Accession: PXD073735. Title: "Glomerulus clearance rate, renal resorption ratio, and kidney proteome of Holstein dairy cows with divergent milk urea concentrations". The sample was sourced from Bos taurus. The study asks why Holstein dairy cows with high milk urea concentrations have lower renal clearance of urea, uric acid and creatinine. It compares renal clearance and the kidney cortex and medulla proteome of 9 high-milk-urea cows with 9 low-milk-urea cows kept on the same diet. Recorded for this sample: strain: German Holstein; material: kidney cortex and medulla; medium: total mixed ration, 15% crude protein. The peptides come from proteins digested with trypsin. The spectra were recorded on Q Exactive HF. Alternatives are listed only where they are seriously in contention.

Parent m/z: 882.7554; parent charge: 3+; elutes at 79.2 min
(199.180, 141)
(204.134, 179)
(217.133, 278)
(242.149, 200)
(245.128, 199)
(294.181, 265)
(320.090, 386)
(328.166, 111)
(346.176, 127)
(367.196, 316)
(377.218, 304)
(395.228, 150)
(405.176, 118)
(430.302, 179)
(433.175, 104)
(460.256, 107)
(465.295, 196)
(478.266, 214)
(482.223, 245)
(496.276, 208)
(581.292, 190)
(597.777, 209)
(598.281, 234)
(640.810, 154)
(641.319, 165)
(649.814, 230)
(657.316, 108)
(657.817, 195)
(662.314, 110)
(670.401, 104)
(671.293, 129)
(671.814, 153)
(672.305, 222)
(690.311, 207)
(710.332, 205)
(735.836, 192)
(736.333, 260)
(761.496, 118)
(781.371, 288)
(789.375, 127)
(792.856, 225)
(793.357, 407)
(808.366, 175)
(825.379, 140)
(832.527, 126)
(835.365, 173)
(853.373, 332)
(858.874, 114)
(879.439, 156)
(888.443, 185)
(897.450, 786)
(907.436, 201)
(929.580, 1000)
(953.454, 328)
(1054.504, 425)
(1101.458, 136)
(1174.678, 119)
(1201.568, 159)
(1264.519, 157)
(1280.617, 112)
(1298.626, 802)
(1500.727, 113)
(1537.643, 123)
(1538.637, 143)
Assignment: GM(ox)DLSGIYPPVTTPFTATAEVDYGK [confident]
Mods: oxidation on M2 | Precursor error: -4.8 ppm | Intensity explained: 55% | Bonds covered: 15 of 24 | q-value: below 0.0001 | Observed mass: 2645.244 Da
Explained peaks: 204.134 y2, 217.133 internal PF-28, 245.128 internal PF, 294.181 internal PPV, 320.090 b3, 328.166 internal TPF-18, 346.176 internal TPF, 367.196 y3, 395.228 internal PPVT, 433.175 b4, 482.223 y4, 496.276 internal PPVTT, 581.292 y5, 640.810 y12-18^2, 649.814 y12^2, 662.314 a7, 672.305 b7-18, 690.311 b7, 710.332 y6, 781.371 y7, 789.375 b8-64, 825.379 a8, 835.365 b8-18, 853.373 b8, 888.443 y17-18^2, 897.450 y17^2, 953.454 y9, 1054.504 y10, 1201.568 y11, 1280.617 y12-18, 1298.626 y12, 1500.727 y14
Another precursor seems to contribute: IQYHEHVTEGFENMPAAFIGLLK (3+), giving 242.149 b2, 430.302 y4, 808.366 b6, 832.527 y8, 907.436 b7, 929.580 y9